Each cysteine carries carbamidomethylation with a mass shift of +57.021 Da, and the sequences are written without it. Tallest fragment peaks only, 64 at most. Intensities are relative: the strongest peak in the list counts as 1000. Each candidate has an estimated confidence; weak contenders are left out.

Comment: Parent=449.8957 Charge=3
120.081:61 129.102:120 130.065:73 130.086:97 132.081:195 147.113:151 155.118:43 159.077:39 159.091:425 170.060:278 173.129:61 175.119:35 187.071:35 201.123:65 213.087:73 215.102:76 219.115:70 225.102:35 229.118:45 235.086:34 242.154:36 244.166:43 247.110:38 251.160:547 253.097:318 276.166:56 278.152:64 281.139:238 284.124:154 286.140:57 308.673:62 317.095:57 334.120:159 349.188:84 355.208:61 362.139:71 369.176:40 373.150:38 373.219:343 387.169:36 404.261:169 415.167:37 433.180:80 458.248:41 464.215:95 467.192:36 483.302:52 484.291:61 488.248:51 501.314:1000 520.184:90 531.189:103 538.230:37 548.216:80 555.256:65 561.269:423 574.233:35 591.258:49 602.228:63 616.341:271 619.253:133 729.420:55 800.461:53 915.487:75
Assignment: WM[Oxidation]VDAIDPTRK
Estimated probability: 99%
PTMs: oxidation on M2
Molecular formula: C59H94N16O18S
Cleavages seen: 8 of 10
Annotated peaks: y1 (147.113), y3 (404.261), y4 (501.314), y4^2+ (251.160), y5 (616.341), y5^2+ (308.673), y6 (729.420), y7 (800.461), y8 (915.487), y8^2+ (458.248), b2 (334.120), b4 (548.216), b5 (619.253), y1-H2O (129.102), y1-NH3 (130.086), y4-H2O (483.302), y4-NH3 (484.291), y4-H2O^2+ (242.154), b5-CH4SO (555.256), a5 (591.258), internal-DA-CO (159.077), internal-DA (187.071), internal-ID-CO (201.123), internal-DP (213.087), internal-VD (215.102), internal-M[Oxidation]V-CO (219.115), internal-ID (229.118), internal-M[Oxidation]V (247.110), internal-VDA (286.140), internal-PTR (355.208), internal-M[Oxidation]VD (362.139), imm(W) (159.091)

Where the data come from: Taxon: Homo sapiens. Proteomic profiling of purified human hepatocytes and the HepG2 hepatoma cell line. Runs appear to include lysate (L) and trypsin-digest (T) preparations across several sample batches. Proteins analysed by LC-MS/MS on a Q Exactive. Experimental condition: method: Q Exactive, LC-MS/MS. Protease for the digest: trypsin. Fragmented by HCD.